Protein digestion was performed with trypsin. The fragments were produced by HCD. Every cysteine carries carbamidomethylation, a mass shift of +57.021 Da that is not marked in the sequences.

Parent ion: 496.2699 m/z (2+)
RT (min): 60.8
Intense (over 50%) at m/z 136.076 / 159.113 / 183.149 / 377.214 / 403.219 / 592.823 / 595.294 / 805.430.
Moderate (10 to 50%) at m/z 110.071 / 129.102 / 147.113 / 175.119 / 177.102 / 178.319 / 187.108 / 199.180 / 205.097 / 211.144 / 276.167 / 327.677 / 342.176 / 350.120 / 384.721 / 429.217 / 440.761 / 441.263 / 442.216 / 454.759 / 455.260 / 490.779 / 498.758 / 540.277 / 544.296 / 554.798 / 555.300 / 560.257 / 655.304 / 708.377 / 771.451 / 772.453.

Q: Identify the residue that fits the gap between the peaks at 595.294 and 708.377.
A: The gap is 113.083, which matches leucine or isoleucine (L/I), residue mass 113.084.

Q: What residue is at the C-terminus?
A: Lysine, K.

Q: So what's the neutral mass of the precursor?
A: By the relation M = (m/z − 1.00728) × 2, M is 990.525 Da.

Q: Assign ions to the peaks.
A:
147.11: y1
595.29: y5
708.38: y6
805.43: y7
403.22: y7++
187.11: b2
129.10: y1-H2O
159.11: a2
350.12: SMM internal
429.22: PISM internal
560.26: PISMM internal

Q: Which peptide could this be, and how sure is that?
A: SVPISMMVK, probability 0.99
Another precursor seems to contribute: LISRPGFHAELTDYTTR/4 at m/z 495.01, with y1 175.12, y2 276.17, y3 377.21, y4 540.28, y5 655.30, b7 771.45